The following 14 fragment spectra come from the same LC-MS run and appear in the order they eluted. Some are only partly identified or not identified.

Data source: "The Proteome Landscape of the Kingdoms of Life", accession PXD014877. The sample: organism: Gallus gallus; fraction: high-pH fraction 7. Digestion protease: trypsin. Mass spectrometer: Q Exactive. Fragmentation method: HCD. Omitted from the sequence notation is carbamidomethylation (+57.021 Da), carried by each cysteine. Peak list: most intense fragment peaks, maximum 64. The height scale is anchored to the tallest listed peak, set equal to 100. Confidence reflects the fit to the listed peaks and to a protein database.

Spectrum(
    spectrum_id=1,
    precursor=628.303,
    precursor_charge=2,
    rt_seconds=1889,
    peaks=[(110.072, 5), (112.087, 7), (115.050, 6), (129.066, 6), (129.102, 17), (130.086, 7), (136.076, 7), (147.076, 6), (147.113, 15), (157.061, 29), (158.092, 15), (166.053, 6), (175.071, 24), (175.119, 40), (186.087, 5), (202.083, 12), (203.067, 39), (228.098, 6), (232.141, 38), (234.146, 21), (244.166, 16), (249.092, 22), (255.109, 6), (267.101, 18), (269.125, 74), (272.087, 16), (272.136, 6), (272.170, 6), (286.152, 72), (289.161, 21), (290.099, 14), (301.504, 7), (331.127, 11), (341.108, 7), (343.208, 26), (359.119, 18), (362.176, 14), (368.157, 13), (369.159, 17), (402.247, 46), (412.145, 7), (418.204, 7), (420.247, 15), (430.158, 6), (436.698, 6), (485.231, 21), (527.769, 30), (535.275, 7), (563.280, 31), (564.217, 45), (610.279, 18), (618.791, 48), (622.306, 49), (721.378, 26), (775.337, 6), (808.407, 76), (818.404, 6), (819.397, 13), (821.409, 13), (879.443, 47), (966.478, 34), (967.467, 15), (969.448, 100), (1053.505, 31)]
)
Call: SN(deam)SSASVSDSVSK
Confidence: 0.90
Marked peaks: 129.102 [y1-18]; 130.086 [y1-17]; 147.113 [y1]; 175.071 [a2]; 203.067 [b2]; 234.146 [y2]; 272.087 [b3-18]; 290.099 [b3]; 359.119 [b4-18]; 420.247 [y4]; 430.158 [b5-18]; 535.275 [y5]; 622.306 [y6]; 721.378 [y7]; 808.407 [y8]; 879.443 [y9]; 966.478 [y10]; 1053.505 [y11]

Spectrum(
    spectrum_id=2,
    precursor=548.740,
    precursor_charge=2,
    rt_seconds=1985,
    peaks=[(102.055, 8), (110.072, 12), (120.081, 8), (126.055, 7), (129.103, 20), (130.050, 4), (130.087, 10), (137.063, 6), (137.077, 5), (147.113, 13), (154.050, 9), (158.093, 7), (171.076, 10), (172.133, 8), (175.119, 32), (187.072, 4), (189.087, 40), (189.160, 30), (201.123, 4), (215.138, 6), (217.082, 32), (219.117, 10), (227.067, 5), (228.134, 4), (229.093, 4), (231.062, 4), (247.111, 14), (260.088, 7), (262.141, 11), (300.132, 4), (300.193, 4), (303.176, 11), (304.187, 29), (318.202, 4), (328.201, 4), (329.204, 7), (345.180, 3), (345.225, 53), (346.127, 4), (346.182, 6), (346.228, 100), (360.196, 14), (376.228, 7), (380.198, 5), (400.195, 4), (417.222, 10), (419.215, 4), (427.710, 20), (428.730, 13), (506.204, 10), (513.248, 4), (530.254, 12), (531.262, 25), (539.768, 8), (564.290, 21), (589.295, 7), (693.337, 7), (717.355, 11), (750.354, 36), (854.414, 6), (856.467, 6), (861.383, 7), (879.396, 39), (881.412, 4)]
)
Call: SEEGEFNGAR isolated at M+1
Confidence: 0.99
Marked peaks: 102.055 [Imm-E]; 120.081 [Imm-F]; 158.093 [y1-17]; 175.119 [y1]; 189.087 [a2]; 217.082 [b2]; 303.176 [y3]; 346.127 [b3]; 400.195 [y4-17]; 417.222 [y4]; 564.290 [y5]; 693.337 [y6]; 750.354 [y7]; 861.383 [y8-18]; 879.396 [y8]

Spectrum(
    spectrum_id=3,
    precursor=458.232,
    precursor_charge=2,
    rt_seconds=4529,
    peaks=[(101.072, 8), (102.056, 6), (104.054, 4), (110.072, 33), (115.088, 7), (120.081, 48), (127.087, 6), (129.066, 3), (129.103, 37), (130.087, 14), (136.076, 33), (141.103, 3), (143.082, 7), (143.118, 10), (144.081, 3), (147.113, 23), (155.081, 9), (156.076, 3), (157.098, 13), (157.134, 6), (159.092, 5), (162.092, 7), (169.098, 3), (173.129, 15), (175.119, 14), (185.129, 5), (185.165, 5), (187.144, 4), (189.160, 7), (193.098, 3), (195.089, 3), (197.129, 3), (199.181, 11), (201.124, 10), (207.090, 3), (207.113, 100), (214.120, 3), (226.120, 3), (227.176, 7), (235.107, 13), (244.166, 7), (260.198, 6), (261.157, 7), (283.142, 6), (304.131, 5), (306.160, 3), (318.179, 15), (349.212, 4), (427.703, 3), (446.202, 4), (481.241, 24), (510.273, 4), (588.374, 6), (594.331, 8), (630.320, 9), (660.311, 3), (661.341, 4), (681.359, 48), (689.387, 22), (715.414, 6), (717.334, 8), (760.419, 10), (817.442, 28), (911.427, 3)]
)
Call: SFSLYGNK
Confidence: 0.99
Marked peaks: 120.081 [Imm-F]; 129.103 [y1-18]; 130.087 [y1-17]; 136.076 [Imm-Y]; 147.113 [y1]; 173.129 [internal-SL-28]; 201.124 [internal-SL]; 207.113 [a2]; 235.107 [b2]; 261.157 [y2]; 304.131 [b3-18]; 318.179 [y3]; 481.241 [y4]; 594.331 [y5]; 681.359 [y6]

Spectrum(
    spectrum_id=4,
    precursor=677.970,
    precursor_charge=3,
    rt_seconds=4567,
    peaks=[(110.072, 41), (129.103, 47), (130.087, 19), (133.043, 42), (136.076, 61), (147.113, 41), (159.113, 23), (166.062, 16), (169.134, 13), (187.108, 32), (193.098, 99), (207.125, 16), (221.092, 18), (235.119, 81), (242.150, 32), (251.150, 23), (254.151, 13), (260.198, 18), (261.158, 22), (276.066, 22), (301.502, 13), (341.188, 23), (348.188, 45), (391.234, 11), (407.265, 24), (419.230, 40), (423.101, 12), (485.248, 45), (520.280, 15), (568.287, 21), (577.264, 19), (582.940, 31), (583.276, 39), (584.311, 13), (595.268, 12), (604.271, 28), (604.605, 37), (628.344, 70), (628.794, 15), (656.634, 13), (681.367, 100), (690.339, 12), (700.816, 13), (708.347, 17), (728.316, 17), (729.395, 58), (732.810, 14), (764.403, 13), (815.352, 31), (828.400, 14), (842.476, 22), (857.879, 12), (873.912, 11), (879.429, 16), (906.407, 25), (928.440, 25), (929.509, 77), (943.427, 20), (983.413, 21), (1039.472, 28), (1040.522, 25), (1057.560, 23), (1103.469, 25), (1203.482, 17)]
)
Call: GYPHLCSICDM(ox)PVHSNK isolated at M+1
Confidence: 0.99
Marked peaks: 110.072 [Imm-H]; 129.103 [y1-18]; 130.087 [y1-17]; 133.043 [Imm-C(cam)]; 136.076 [Imm-Y]; 147.113 [y1]; 193.098 [a2]; 221.092 [b2]; 261.158 [y2]; 341.188 [y6^2+]; 348.188 [y3]; 423.101 [internal-CDM(ox)]; 485.248 [y4]; 568.287 [b5]; 584.311 [y5]; 595.268 [internal-PHLCS]; 604.271 [y15^3+]; 604.605 [y15^3+ iso1]; 681.367 [y6]; 708.347 [internal-PHLCSI]; 728.316 [b6]; 764.403 [y7-64]; 815.352 [b7]; 828.400 [y7]; 879.429 [y8-64]; 928.440 [b8]; 943.427 [y8]; 1103.469 [y9]; 1203.482 [b10]

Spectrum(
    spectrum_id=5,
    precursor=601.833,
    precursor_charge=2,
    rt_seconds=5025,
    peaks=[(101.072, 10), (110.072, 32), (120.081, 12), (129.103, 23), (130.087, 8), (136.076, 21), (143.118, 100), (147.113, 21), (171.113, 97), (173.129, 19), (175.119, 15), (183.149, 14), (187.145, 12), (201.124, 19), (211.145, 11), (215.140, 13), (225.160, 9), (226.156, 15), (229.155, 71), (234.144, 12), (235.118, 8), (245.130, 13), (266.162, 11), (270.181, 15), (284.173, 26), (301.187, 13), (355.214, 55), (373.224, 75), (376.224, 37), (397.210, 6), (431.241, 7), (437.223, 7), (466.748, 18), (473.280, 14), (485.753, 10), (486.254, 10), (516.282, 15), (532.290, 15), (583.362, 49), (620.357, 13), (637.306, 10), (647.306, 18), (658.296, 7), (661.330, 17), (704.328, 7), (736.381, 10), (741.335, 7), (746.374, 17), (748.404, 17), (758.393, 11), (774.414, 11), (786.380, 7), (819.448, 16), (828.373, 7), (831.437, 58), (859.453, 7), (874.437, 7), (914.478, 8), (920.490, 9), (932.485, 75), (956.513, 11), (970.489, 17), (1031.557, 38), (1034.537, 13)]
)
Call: AVVTGLETFHK isolated at M+1
Confidence: 0.99
Marked peaks: 110.072 [Imm-H]; 120.081 [Imm-F]; 129.103 [y1-18]; 130.087 [y1-17]; 143.118 [a2]; 147.113 [y1]; 171.113 [b2]; 173.129 [internal-VT-28]; 201.124 [internal-VT]; 266.162 [y2-18]; 270.181 [b3]; 284.173 [y2]; 431.241 [y3]; 466.748 [y8^2+]; 516.282 [y9^2+]; 532.290 [y4]; 661.330 [y5]; 774.414 [y6]; 831.437 [y7]; 914.478 [y8-18]; 932.485 [y8]; 1031.557 [y9]

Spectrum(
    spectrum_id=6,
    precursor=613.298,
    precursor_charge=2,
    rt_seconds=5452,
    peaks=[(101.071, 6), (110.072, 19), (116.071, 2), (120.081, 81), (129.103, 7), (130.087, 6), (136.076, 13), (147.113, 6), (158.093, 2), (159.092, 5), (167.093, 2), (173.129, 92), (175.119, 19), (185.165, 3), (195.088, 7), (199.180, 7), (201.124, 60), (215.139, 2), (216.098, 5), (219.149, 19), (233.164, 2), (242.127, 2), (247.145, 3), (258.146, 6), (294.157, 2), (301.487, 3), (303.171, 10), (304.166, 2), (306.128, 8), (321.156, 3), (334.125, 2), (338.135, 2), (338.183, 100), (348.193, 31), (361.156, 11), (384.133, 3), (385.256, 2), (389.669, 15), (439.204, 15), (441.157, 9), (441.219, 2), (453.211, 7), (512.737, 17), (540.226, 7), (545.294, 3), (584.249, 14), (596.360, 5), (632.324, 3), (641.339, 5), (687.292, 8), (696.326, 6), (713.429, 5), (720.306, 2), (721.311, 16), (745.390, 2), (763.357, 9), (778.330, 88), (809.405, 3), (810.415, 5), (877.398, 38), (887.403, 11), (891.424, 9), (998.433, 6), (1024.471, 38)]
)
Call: SLFVGHMDYR isolated at M+1
Confidence: 0.99
Marked peaks: 110.072 [Imm-H]; 120.081 [Imm-F]; 136.076 [Imm-Y]; 158.093 [y1-17]; 167.093 [internal-GH-28]; 173.129 [a2]; 175.119 [y1]; 195.088 [internal-GH]; 201.124 [b2]; 219.149 [internal-FV-28]; 247.145 [internal-FV]; 294.157 [internal-VGH]; 304.166 [internal-FVG]; 321.156 [y2-17]; 338.183 [y2]; 348.193 [b3]; 361.156 [y5^2+]; 384.133 [internal-HMD]; 389.669 [y6^2+]; 439.204 [y7^2+]; 441.157 [internal-GHMD]; 453.211 [y3]; 512.737 [y8^2+]; 584.249 [y4]; 641.339 [b6]; 721.311 [y5]; 778.330 [y6]; 877.398 [y7]; 887.403 [b8]; 1024.471 [y8]

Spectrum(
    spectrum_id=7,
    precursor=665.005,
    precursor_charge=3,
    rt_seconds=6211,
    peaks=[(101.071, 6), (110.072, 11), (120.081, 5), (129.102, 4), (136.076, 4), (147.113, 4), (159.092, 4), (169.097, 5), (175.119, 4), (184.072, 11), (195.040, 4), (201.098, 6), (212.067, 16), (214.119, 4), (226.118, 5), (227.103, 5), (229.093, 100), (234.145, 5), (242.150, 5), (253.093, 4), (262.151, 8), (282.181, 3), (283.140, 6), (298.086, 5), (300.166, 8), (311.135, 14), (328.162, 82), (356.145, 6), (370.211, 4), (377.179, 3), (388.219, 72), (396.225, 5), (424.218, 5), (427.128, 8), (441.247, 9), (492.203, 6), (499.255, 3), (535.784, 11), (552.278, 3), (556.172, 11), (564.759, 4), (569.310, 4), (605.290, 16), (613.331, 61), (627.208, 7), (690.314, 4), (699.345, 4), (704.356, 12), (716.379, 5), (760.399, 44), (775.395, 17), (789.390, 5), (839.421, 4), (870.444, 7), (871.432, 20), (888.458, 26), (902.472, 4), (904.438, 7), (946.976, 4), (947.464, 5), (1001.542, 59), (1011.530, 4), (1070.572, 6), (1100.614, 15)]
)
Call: VSQSQEHQQYITFLQR isolated at M+1
Confidence: 0.25
Other contenders: KPQSFQFPRTNSQYHK (prob. 0.20)
Different peptides fit this precursor.
Marked peaks for the leading candidate: 101.071 [Imm-Q]; 110.072 [Imm-H]; 120.081 [Imm-F]; 136.076 [Imm-Y]; 169.097 [b2-18]; 175.119 [y1]; 839.421 [y13^2+]; 946.976 [y15^2+]

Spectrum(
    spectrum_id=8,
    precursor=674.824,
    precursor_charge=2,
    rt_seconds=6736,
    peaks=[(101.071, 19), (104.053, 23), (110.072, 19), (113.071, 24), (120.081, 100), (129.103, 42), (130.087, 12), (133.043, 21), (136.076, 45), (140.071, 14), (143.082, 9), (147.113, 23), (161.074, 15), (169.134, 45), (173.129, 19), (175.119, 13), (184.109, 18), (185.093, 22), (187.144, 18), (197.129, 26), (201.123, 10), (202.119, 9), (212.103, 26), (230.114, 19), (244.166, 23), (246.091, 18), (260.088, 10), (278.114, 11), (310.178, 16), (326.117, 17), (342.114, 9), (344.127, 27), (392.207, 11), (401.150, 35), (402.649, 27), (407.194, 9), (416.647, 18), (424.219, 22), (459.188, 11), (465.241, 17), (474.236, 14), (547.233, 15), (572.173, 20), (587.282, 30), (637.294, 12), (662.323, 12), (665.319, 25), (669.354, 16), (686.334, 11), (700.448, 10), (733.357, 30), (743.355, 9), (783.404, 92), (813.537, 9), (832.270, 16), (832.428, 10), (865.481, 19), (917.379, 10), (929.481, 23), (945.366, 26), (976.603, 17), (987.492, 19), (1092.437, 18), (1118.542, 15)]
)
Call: QTMGFPVYNYK isolated at M+1
Confidence: 0.99
Marked peaks: 101.071 [a1]; 104.053 [Imm-M]; 120.081 [Imm-F]; 129.103 [y1-18]; 130.087 [y1-17]; 136.076 [Imm-Y]; 147.113 [y1]; 169.134 [internal-PV-28]; 197.129 [internal-PV]; 202.119 [a2]; 212.103 [b2-18]; 230.114 [b2]; 278.114 [internal-YN]; 310.178 [y2]; 344.127 [b3-17]; 392.207 [y6^2+]; 401.150 [b4-17]; 407.194 [y3-17]; 424.219 [y3]; 474.236 [internal-PVYN]; 547.233 [b5-18]; 587.282 [y4]; 637.294 [internal-PVYNY]; 665.319 [p-18^2+]; 743.355 [b7-18]; 783.404 [y6]; 987.492 [y8]; 1118.542 [y9]

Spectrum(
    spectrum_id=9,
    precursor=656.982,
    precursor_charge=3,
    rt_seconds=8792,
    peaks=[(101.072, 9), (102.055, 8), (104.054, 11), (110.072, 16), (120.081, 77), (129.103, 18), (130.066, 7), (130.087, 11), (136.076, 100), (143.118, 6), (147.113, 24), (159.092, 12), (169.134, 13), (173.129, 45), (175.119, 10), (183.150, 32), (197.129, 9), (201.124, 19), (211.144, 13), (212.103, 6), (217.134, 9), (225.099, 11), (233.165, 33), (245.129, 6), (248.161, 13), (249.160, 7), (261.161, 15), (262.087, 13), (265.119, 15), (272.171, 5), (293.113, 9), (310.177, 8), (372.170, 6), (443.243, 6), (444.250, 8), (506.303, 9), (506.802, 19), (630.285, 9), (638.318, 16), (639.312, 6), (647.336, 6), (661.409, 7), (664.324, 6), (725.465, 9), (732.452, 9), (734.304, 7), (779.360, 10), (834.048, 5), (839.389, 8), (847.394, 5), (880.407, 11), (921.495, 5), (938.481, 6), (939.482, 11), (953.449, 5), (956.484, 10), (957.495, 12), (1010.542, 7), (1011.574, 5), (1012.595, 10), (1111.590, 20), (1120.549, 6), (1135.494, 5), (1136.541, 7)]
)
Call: NM(ox)LTEELYGNTFQVYK isolated at M+3
Confidence: 0.80
Marked peaks: 101.072 [Imm-Q]; 102.055 [Imm-E]; 104.054 [Imm-M]; 120.081 [Imm-F]; 129.103 [y1-18]; 130.087 [y1-17]; 136.076 [Imm-Y]; 147.113 [y1]; 262.087 [b2]; 310.177 [y2]; 734.304 [b6]; 847.394 [b7]; 938.481 [y8-18]; 939.482 [y8-18 iso1]; 956.484 [y8]; 957.495 [y8 iso1]

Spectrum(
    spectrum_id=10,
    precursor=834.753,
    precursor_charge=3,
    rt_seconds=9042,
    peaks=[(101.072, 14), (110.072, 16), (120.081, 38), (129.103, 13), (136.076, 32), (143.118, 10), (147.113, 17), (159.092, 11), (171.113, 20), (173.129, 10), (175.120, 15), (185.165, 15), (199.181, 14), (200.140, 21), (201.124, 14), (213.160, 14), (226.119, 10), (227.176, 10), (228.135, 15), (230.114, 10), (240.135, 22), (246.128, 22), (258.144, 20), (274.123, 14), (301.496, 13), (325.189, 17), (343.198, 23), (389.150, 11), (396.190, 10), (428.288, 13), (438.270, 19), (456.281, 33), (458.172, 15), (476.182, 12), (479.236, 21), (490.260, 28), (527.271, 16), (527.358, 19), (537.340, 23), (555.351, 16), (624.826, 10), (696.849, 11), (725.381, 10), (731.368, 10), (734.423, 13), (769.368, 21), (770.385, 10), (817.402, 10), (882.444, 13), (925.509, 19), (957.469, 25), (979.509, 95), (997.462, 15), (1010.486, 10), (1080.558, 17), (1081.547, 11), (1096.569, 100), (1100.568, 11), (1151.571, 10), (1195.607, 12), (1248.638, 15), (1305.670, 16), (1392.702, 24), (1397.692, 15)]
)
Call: IGSLYDDVFVSGPATPLNQGGHTR isolated at M+1
Confidence: 0.99
Marked peaks: 101.072 [Imm-Q]; 110.072 [Imm-H]; 120.081 [Imm-F]; 136.076 [Imm-Y]; 143.118 [a2]; 171.113 [b2]; 175.120 [y1]; 226.119 [internal-GPA]; 240.135 [b3-18]; 258.144 [b3]; 325.189 [internal-PLN]; 490.260 [y9^2+]; 527.271 [y5]; 624.826 [y12^2+]; 696.849 [y14^2+]; 769.368 [y7]; 882.444 [y8]; 979.509 [y9]; 1010.486 [b9]; 1080.558 [y10]; 1248.638 [y12]; 1305.670 [y13]; 1392.702 [y14]

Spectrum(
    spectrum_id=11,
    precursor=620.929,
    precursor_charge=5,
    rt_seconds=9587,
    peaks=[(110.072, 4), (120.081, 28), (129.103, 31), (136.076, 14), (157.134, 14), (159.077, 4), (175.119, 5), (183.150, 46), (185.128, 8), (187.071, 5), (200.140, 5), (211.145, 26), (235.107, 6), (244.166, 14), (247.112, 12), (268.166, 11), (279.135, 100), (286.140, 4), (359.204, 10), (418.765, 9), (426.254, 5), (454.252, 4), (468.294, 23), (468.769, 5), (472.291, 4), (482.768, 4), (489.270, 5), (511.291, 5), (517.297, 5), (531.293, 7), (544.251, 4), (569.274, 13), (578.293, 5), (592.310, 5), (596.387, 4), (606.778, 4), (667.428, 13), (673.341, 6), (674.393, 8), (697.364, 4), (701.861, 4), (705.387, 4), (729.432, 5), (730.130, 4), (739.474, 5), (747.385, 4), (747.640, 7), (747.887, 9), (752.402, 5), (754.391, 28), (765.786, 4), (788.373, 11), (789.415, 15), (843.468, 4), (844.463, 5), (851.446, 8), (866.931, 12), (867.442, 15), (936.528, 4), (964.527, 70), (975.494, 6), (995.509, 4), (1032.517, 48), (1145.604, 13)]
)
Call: IAILHENFTTVKPDDAYEDFIAKPPVR isolated at M+1
Confidence: 0.60
Marked peaks: 110.072 [Imm-H]; 120.081 [Imm-F]; 136.076 [Imm-Y]; 157.134 [a2]; 175.119 [y1]; 185.128 [b2]; 468.294 [y4]; 578.293 [y15^3+]; 596.387 [y5]; 667.428 [y6]; 866.931 [y15^2+]

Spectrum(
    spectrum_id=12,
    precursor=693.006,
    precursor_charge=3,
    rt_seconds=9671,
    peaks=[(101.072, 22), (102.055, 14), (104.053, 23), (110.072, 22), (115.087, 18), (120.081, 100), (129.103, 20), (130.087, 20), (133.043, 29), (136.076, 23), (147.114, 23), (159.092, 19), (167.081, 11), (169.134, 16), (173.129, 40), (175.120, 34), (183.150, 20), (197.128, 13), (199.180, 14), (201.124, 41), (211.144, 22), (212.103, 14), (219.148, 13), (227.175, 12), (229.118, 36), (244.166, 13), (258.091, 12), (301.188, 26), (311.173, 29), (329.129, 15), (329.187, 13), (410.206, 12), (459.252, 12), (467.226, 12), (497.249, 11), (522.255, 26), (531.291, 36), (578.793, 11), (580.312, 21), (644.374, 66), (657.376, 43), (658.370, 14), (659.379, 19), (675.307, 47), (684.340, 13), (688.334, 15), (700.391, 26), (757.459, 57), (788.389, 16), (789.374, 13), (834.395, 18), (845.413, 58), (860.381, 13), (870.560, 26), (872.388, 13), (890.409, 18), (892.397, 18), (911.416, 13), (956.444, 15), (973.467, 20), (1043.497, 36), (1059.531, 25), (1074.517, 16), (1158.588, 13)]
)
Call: NPVWYQ(deam)TLTQGLNEEQR
Confidence: 0.85
Marked peaks: 101.072 [Imm-Q]; 102.055 [Imm-E]; 136.076 [Imm-Y]; 159.092 [Imm-W]; 175.120 [y1]; 212.103 [b2]; 311.173 [b3]; 497.249 [b4]; 675.307 [y5]; 788.389 [y6]; 845.413 [y7]; 872.388 [b7-18]; 890.409 [b7]; 956.444 [y8-17]; 973.467 [y8]; 1074.517 [y9]

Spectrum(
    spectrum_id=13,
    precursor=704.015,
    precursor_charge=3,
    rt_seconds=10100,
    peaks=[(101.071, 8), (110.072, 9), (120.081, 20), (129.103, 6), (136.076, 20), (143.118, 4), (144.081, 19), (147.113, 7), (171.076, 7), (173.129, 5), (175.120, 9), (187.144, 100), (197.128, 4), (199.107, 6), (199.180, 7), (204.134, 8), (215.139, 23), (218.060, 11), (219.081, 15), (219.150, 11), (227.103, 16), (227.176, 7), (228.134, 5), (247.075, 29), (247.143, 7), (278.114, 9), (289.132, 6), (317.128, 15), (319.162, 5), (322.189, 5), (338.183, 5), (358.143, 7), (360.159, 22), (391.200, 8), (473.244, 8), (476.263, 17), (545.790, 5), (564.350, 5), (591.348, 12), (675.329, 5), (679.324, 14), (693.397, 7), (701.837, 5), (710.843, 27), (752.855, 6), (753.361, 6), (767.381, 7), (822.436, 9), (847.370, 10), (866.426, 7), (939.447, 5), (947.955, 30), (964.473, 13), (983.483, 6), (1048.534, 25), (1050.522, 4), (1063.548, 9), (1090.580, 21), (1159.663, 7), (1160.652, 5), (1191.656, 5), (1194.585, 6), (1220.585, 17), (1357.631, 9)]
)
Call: TLYNLFHGDPEEELLYR isolated at M+1
Confidence: 0.99
Marked peaks: 110.072 [Imm-H]; 120.081 [Imm-F]; 136.076 [Imm-Y]; 175.120 [y1]; 187.144 [a2]; 197.128 [b2-18]; 199.107 [internal-PE-28]; 199.180 [internal-LL-28]; 215.139 [b2]; 227.103 [internal-PE]; 227.176 [internal-LL]; 228.134 [internal-NL]; 278.114 [internal-YN]; 338.183 [y2]; 391.200 [internal-LYN]; 564.350 [y4]; 679.324 [y11^2+]; 693.397 [y5]; 752.855 [y12^2+]; 753.361 [y12^2+ iso1]; 822.436 [y6]; 866.426 [y14^2+]; 939.447 [y15-17^2+]; 947.955 [y15^2+]; 1048.534 [y8]; 1220.585 [y10]; 1357.631 [y11]

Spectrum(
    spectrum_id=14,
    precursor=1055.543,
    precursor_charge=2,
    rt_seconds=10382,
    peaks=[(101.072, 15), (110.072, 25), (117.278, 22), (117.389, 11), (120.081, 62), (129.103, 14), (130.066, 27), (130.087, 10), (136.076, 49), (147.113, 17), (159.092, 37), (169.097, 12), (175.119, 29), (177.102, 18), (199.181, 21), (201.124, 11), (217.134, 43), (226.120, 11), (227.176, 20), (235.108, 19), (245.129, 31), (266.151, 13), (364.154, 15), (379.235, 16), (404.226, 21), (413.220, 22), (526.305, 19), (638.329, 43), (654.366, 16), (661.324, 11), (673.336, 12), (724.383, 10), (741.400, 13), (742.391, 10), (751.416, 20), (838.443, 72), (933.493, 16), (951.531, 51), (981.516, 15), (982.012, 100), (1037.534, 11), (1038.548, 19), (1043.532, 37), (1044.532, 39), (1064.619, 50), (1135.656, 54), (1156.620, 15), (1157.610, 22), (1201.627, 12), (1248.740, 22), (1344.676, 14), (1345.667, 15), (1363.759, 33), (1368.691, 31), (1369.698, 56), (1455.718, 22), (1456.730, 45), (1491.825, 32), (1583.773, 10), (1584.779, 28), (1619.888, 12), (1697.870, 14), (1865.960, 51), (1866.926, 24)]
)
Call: FPPALQSPDIPWVEQQTR isolated at M+1
Confidence: 0.98
Marked peaks: 101.072 [Imm-Q]; 120.081 [Imm-F]; 159.092 [Imm-W]; 175.119 [y1]; 217.134 [a2]; 245.129 [b2]; 266.151 [internal-PPA]; 379.235 [internal-PPAL]; 404.226 [y3]; 413.220 [b4]; 526.305 [b5]; 654.366 [b6]; 661.324 [y5]; 741.400 [b7]; 742.391 [y6-18]; 838.443 [b8]; 981.516 [y17^2+]; 982.012 [y17^2+ iso1]; 1043.532 [y8]; 1044.532 [y8 iso1]; 1156.620 [y9]; 1368.691 [y11]; 1369.698 [y11 iso1]; 1455.718 [y12]; 1456.730 [y12 iso1]; 1583.773 [y13]; 1584.779 [y13 iso1]